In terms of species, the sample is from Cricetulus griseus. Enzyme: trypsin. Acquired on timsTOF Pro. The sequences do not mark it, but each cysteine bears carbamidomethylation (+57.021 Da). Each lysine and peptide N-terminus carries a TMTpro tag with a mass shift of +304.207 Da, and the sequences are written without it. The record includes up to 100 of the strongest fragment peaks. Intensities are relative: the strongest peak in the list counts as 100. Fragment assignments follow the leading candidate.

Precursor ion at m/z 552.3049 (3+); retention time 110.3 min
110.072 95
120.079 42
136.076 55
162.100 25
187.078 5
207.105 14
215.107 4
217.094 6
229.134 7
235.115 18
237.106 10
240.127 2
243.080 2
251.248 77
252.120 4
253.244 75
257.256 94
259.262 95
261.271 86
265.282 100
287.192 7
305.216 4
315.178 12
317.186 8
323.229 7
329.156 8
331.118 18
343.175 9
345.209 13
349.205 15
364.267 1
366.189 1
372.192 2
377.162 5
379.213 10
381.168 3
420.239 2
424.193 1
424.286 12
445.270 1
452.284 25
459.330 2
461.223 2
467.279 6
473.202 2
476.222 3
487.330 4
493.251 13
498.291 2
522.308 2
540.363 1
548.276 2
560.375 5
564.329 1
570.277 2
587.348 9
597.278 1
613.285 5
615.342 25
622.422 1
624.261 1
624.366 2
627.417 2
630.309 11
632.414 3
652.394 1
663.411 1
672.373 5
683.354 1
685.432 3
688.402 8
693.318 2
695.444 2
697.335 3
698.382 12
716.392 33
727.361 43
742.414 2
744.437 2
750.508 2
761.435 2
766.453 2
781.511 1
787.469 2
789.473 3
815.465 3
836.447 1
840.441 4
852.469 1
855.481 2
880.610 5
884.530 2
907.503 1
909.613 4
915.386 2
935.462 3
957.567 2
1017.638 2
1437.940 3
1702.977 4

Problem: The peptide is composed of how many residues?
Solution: 11 amino acid residues.

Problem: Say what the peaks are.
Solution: 379.213 = y(3) +FGR, 493.251 = y(4) +N, 630.309 = y(5) +H, 727.361 = y(6) +P, 840.441 = y(7) +I, 452.284 = b(1) +F, 615.342 = b(2) +Y, 716.392 = b(3) +T, 815.465 = b(4) +V, 476.222 = y(4)-NH3, 613.285 = y(5)-NH3, 698.382 = b(3)-H2O, 424.286 = a(1), 587.348 = a(2), 688.402 = a(3), 787.469 = a(4), 110.072 = Imm-H, 120.079 = Imm-F, 136.076 = Imm-Y, 305.216 = whole tag

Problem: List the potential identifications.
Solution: FYTVIPHNFGR
Match probability: 99%

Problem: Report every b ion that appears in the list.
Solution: b1, b2, b3 and b4.